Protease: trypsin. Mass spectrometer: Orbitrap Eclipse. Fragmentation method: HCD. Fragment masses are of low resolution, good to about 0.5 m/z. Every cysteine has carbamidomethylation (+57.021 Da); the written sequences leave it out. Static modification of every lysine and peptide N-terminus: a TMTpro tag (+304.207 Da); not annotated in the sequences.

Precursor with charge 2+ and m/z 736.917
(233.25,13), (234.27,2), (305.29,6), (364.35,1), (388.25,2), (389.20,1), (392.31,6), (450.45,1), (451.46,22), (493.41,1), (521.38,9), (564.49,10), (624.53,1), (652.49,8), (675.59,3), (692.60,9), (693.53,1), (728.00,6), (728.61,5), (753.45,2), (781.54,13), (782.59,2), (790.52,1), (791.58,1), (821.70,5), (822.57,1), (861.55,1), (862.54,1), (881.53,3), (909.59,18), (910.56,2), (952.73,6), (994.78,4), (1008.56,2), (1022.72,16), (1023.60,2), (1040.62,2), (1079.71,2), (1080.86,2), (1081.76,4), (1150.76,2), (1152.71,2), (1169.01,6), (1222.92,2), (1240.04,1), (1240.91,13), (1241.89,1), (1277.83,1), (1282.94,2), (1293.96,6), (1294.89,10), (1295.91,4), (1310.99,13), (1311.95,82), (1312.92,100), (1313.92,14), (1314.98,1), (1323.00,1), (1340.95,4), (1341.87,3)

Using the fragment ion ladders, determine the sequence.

Precursor at m/z 736.917 and 2+, hence neutral mass 1471.819 Da.

The y series is read from the C-terminus and starts from water plus a proton (19.018):
y1 451.46: +432.44 = K(+304.21)
y2 564.49: +113.03 = L/I
y3 692.60: +128.11 = Q
y4 821.70: +129.10 = E
y5 952.73: +131.03 = M
y6 1081.76: +129.03 = E
Interval from the last y ion to the full peptide (MH+): 391.07 = S with the terminal +304.21

Take a proton (1.007) as the start and read the b series from the N-terminus:
b1 392.31: +391.30 = S with the terminal +304.21
b2 521.38: +129.07 = E
b3 652.49: +131.11 = M
b4 781.54: +129.05 = E
b5 909.59: +128.05 = Q
b6 1022.72: +113.13 = L/I
How far from the last b ion to MH+ minus water? 432.10 = K(+304.21)

The spectrum matches SEMEQLK, whose calculated mass is 1471.820 Da. Note that the steps do not separate L from I.

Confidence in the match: high
Peaks accounted for: y1+ at 451.46, b5+ at 909.59, b6+ at 1022.72, b4+ at 781.54, y2+ at 564.49, b2+ at 521.38, y3+ at 692.60, b3+ at 652.49, prec-H2O++ at 728.00, b1+ at 392.31, y5+ at 952.73, y4+ at 821.70, y6+ at 1081.76, a5+ at 881.53, y3-NH3+ at 675.59, a4+ at 753.45, b5+ isotope at 910.56, b4+ isotope at 782.59, b6+ isotope at 1023.60, a2+ at 493.41, a1+ at 364.35, y3+ isotope at 693.53, a3+ at 624.53, y4+ isotope at 822.57